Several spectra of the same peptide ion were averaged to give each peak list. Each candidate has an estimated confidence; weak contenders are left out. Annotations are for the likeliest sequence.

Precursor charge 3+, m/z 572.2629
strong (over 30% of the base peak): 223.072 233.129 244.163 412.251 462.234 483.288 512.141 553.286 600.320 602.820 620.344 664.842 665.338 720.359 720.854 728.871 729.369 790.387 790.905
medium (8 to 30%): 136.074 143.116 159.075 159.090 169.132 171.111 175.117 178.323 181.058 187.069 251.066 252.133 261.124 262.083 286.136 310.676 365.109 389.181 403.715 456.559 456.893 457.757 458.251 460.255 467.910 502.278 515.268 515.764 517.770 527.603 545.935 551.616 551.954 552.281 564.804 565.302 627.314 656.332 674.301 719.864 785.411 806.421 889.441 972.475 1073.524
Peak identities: 175.117: y(1) +R; 627.314: y(5); 889.441: y(7) +VY; 171.111: b(2) +VA; 286.136: b(3) +D; 972.475: y(8)-CH4SO; 1073.524: y(9)-CH4SO; 143.116: a(2); 136.074: immonium Y
Peptide matches:
1. VADEYTM(ox)VYSHIDR (prob. 90%)
PTMs: oxidation on M7
Calculated monoisotopic mass: 1713.7668 Da
Protein's organism: Escherichia coli
Residues whose order the peaks leave open: V1-A2, E4-M7, V8-Y9, S10-D13

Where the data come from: Origin (species): Escherichia coli. Fragmentation was carried out by HCD.